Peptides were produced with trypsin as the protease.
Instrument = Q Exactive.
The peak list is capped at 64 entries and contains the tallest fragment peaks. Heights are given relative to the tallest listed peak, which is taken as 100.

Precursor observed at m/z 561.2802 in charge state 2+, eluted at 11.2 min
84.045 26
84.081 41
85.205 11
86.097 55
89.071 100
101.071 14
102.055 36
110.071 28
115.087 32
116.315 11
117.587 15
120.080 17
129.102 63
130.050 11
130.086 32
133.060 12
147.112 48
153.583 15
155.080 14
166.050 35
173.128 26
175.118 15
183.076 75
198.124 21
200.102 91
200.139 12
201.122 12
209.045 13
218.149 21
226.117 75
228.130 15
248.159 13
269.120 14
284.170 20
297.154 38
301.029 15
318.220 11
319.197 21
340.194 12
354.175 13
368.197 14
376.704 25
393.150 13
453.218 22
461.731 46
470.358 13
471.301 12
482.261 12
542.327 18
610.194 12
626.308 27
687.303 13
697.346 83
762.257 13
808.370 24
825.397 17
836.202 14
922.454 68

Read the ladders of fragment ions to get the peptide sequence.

The 2+ precursor ion, m/z 561.2802, has neutral mass 1120.546 Da.

y series, C-terminal end first, starting from the mass of water plus a proton (19.018):
y1 147.112: +128.094 = K
y2 218.149: +71.037 = A
y3 319.197: +101.048 = T
y4 482.261: +163.064 = Y
y6 626.308: +144.047 = possibly G + S (order not shown)
y7 697.346: +71.038 = A
y8 825.397: +128.051 = Q
y9 922.454: +97.057 = P
Last y ion to whole peptide (MH+): 199.10 = possibly A + Q (order not shown)

For the b series, read from the N-terminus and start from a proton (1.007):
b2 200.102: +199.095 = possibly A + Q (order not shown)
b3 297.154: +97.052 = P

Combined: {199.095}PQA{144.047}YTAK. These steps give only the mass of each gap.

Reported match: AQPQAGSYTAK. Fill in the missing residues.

AQ accounts for the 199.095 gap (calc. 199.096).
GS accounts for the 144.047 gap (calc. 144.053).
The peptide's calculated mass is 1120.551 Da.

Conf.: 99%
Fragment ions:
84.045	imm(Q-17)
84.081	imm(K-17)
101.071	imm(Q)
129.102	y(1)-18
130.086	y(1)-17
147.112	y(1)
183.076	b(2)-17
200.102	b(2)
200.139	y(2)-18
201.122	y(2)-17
218.149	y(2)
297.154	b(3)
319.197	y(3)
354.175	internal-QPQ
453.218	y(9)-17^2
461.731	y(9)^2
482.261	y(4)
626.308	y(6)
697.346	y(7)
808.370	y(8)-17
825.397	y(8)
922.454	y(9)